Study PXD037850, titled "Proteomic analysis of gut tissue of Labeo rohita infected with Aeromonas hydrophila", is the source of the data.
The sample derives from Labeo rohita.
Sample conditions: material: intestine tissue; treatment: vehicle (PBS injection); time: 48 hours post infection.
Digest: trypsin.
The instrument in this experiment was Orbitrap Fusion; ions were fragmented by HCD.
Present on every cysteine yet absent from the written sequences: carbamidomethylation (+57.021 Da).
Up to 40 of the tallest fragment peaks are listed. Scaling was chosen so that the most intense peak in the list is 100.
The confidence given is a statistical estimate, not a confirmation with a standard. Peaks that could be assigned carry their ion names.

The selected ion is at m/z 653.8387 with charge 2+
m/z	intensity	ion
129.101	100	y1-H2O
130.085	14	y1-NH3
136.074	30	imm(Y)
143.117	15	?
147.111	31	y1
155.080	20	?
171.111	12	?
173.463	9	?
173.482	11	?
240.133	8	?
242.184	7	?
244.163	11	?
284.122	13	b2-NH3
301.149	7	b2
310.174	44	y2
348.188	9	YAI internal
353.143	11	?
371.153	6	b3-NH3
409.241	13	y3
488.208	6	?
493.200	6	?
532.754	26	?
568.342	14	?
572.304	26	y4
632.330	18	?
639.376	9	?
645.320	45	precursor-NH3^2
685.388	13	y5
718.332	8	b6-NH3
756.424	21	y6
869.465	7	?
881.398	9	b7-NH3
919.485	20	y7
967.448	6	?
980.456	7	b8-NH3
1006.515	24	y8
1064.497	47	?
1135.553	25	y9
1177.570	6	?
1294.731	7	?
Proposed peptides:
* (+43.01)-KESYAIYVYK [90%]
PTMs: carbamylation on the N-terminus | Theoretical neutral mass: 1305.6605 Da | Matched intensity: 64% | Backbone bonds with an ion: 9 of 9 | Neutral mass: 1305.663 Da